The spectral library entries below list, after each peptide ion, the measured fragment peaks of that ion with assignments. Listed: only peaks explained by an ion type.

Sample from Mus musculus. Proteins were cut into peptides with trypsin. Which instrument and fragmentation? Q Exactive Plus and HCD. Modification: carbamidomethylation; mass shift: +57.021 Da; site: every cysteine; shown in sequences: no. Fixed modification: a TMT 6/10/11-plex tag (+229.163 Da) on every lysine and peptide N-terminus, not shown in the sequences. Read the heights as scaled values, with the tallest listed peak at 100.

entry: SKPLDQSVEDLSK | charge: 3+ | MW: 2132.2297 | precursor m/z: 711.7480
mz, intensity, ion
230.169, 72, cleaved tag
317.201, 7, b1
337.732, 14, b2++
376.275, 26, y1
442.801, 8, b4++
463.306, 33, y2
500.314, 100, b5++
564.343, 21, b6++
576.390, 31, y3
598.854, 10, b7-H2O++
607.859, 25, b7++
657.394, 11, b8++
674.458, 7, b2
691.417, 19, y4
706.077, 10, precursor-NH3+++
721.914, 7, b9++
722.415, 9, b9++ 13C
779.427, 20, b10++
820.458, 23, y5
919.525, 6, y6
988.556, 17, y7-H2O
999.623, 7, b5
1006.557, 7, y7
1117.595, 6, y8-NH3
1134.616, 6, y8
Confidence: 0.99

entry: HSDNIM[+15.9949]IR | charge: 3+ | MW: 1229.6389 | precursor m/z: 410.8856
mz, intensity, ion
158.092, 15, y1-NH3
175.119, 65, y1
184.118, 72, b1++
218.628, 18, b2-H2O++
227.633, 28, b2++
230.170, 70, cleaved tag
271.176, 13, y2-NH3
276.142, 33, b3-H2O++
285.147, 71, b3++
288.202, 40, y2
333.655, 52, b4-NH3++
339.233, 27, a1
342.168, 24, b4++
367.228, 88, b1
371.239, 100, y3-CH4SO
435.237, 32, y3
454.260, 17, b2
484.323, 26, y4-CH4SO
569.287, 35, b3
598.366, 28, y5-CH4SO
666.302, 10, b4-NH3
683.328, 39, b4
Confidence: 0.99